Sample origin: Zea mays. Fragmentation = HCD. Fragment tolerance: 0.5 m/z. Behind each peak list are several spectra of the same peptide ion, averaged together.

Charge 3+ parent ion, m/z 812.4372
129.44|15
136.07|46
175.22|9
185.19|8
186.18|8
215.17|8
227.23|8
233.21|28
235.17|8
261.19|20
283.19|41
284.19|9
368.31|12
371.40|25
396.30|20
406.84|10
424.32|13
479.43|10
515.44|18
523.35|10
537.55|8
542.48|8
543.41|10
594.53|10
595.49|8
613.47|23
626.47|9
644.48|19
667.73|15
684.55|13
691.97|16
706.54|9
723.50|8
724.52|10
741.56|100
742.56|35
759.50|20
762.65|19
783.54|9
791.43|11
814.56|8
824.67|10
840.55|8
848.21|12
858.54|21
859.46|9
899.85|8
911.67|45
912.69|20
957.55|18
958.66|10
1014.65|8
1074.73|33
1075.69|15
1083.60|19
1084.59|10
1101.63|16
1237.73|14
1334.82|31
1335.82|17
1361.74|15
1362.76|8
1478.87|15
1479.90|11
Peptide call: PGQIFTDVVGSPYYVAPEVLRK
How sure: 99%
PTMs: none; Chemical formula: C114H175N27O32; Theoretical neutral mass: 2434.2896 Da; Intensity explained: 68%; Backbone bonds with an ion: 15 of 21
Annotation: 741.56 y(6); 136.07 imm Y; 911.67 y(8); 283.19 b(3); 742.56 y(6) M+1; 1074.73 y(9); 1334.82 y(11); 858.54 b(8); 759.50 b(7); 396.30 b(4); 912.69 y(8) M+1; 644.48 y(5); 1083.60 b(11)-H2O; 957.55 b(9); 515.44 y(4); 1335.82 y(11) M+1; 1101.63 b(11); 1075.69 y(9) M+1; 1361.74 b(13); 1478.87 y(13); 1237.73 y(10); 848.21 b(16) 2+; 368.31 a(4); 1479.90 y(13) M+1; 543.41 b(5); 406.84 y(7) 2+; 1084.59 b(11)-H2O M+1; 724.52 y(6)-NH3; 958.66 b(9) M+1; 626.47 y(5)-H2O or b(6)-H2O; 859.46 b(8) M+1; 542.48 b(11)-H2O 2+; 723.50 y(6)-H2O; 1014.65 b(10); 1362.76 b(13) M+1; 840.55 b(8)-H2O